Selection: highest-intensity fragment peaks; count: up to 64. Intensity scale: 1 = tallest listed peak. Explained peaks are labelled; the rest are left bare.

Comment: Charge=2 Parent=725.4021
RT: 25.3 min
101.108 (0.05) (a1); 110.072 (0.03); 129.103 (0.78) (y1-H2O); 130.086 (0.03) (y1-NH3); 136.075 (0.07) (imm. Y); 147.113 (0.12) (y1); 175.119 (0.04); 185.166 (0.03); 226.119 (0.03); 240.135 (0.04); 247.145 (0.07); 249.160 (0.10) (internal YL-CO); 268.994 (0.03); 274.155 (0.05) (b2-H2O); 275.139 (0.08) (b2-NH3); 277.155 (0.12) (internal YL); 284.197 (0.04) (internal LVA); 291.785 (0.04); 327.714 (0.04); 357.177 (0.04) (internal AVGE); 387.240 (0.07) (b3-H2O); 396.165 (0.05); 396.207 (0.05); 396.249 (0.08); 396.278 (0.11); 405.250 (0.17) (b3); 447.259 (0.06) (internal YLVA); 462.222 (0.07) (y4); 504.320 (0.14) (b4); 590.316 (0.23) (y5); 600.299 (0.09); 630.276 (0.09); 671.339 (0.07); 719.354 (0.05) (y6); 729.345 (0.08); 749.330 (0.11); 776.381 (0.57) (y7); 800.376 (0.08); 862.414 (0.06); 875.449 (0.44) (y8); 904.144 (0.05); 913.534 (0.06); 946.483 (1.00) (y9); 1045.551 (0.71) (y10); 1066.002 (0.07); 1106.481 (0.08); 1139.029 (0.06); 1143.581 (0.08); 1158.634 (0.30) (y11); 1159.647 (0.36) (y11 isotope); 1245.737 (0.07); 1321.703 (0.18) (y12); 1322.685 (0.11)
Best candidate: KYLVAVGEKDAEK
Reliability: confident, 99%
Formula: C65H108N16O21
Calculated monoisotopic mass: 1448.7875 Da
Intensity explained: 76%
Cleavages seen: 10 of 12
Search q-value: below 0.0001
Source protein: Small ribosomal subunit protein bS20 (rpsT, A0A0B7GX13)
Residues: 34-46
Precursor neutral mass: 1448.790 Da

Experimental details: Sample conditions: organism: Treponema phagedenis; material: cell pellet. Proteins were digested with trypsin. Instrument = Q Exactive.